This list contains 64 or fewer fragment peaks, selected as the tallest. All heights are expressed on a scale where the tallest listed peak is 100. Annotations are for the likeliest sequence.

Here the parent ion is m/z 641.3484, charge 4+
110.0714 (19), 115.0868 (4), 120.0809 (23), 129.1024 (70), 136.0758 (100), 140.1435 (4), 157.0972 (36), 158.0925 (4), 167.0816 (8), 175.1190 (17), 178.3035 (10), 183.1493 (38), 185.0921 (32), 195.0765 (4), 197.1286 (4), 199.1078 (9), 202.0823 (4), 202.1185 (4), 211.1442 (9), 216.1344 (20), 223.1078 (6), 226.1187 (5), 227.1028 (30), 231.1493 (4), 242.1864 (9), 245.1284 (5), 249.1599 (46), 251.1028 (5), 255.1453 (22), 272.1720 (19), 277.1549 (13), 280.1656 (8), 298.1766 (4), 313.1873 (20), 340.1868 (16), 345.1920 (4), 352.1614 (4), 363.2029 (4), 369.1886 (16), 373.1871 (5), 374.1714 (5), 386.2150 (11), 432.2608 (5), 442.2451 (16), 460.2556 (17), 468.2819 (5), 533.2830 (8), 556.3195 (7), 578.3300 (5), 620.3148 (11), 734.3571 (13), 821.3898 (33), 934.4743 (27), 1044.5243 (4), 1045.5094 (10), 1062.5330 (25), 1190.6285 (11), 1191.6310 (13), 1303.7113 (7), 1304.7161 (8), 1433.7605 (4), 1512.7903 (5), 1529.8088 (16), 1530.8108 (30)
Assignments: 175.1190 y(1), 272.1720 y(2), 386.2150 y(3), 533.2830 y(4), 620.3148 y(5), 734.3571 y(6), 821.3898 y(7), 934.4743 y(8), 1062.5330 y(9), 1190.6285 y(10), 1303.7113 y(11), 1529.8088 y(13), 277.1549 b(2), 158.0925 y(1)-NH3, 255.1453 y(2)-NH3, 369.1886 y(3)-NH3, 1044.5243 y(9)-H2O, 1045.5094 y(9)-NH3, 1512.7903 y(13)-NH3, 249.1599 a(2), 157.0972 int(SP-CO), 167.0816 int(SP-H2O), 183.1493 int(PI-CO), 185.0921 int(SP), 199.1078 int(PE-CO), 202.0823 int(SN), 211.1442 int(PI), 216.1344 int(SK), 223.1078 int(YS-CO), 227.1028 int(PE), 242.1864 int(LK), 245.1284 int(FP), 251.1028 int(YS), 280.1656 int(SPI-H2O), 298.1766 int(SPI), 313.1873 int(PSK), 340.1868 int(PEL), 345.1920 int(SKF-H2O), 363.2029 int(SKF), 374.1714 int(FPE), 460.2556 int(PSKF), 468.2819 int(PELK), 120.0809 imm(F), 136.0758 imm(Y), 1191.6310 y(10) isotope, 1304.7161 y(11) isotope
ID: IYSPIPSKFPELKQLSNSFNPR - 99%
Modified residues: none
Theoretical neutral mass: 2561.3642 Da
Cleavages seen: 13 of 21
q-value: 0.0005
Taxon: Scylla paramamosain

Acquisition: Derived from Scylla paramamosain. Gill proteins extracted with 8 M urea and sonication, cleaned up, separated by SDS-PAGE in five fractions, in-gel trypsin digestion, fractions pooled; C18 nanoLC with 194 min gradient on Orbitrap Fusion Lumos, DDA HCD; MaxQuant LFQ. Proteins were digested with trypsin. Instrument: Orbitrap Fusion Lumos (fragmentation by HCD).